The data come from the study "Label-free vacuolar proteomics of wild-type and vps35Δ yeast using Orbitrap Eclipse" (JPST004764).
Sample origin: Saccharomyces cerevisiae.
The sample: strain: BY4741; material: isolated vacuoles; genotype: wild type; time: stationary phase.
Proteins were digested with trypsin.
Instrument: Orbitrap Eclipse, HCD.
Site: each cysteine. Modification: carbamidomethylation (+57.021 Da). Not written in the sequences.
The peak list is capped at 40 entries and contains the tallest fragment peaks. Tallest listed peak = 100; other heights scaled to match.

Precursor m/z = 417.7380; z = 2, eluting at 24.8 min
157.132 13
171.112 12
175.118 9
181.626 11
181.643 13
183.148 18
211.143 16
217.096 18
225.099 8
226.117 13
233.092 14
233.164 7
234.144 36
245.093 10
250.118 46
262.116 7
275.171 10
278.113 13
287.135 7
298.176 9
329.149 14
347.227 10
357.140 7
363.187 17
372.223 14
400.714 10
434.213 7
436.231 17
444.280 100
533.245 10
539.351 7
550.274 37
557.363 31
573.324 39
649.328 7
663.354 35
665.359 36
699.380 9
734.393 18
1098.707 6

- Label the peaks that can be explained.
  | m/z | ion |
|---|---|
| 234.144 | y2 |
| 347.227 | y3 |
| 444.280 | y4 |
| 557.363 | y5 |
| 278.113 | b2 |
| 539.351 | y5-H2O |
| 250.118 | a2 |
| 298.176 | int. PLS |

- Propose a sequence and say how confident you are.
  NYLPLSK (prob. 95%)

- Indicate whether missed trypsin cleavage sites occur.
  No missed cleavages.